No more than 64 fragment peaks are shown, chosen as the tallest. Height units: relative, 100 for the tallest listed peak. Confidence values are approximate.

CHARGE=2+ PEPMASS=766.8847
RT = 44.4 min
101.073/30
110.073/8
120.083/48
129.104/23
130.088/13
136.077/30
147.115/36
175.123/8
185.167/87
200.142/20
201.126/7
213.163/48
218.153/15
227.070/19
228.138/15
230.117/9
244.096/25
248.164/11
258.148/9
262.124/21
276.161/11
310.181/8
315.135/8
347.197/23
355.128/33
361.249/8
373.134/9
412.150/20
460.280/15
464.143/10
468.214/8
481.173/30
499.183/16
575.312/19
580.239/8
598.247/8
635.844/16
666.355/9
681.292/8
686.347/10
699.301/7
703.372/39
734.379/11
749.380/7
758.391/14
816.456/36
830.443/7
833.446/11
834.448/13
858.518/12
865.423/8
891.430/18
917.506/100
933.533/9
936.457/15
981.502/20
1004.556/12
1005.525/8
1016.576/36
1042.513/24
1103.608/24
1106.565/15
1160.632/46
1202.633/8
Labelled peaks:
101.073	imm(Q)
129.104	y1-H2O
130.088	y1-NH3
147.115	y1
201.126	int VT
227.070	b2-H2O
244.096	int DQ
258.148	y2-H2O
276.161	y2
347.197	y3
355.128	b3-H2O
412.150	b4-H2O
460.280	y4
499.183	b5-H2O
575.312	y5
635.844	y12-H2O^2+
686.347	y6-NH3
699.301	b7-H2O
703.372	y6
816.456	y7
917.506	y8
1016.576	y9
1103.608	y10
1160.632	y11
Top hit: EDQGSVTIQDLAEK
P(correct): 99%
Mods: none; Explained intensity: 49%; Protein: UDP-N-acetylmuramate--L-alanine ligase (murC, A0AAW8RB66); Position in protein: 379-392; Measured neutral mass: 1531.755 Da; Residues whose order the peaks leave open: E1-Q3
Probable co-eluting peptide: QADIGIAMGSGTDVAK (2+, m/z 767.39): y2 218.153, b3 315.135, y8 734.379, y9 865.423, y10 936.457, y12 1106.565

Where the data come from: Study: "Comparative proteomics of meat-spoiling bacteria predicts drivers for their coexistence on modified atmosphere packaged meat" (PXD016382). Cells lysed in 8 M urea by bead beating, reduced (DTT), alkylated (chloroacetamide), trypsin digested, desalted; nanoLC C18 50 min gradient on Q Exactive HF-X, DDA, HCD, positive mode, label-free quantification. Digest: trypsin. For these measurements the instrument was Q Exactive HF-X and fragmentation was done by HCD.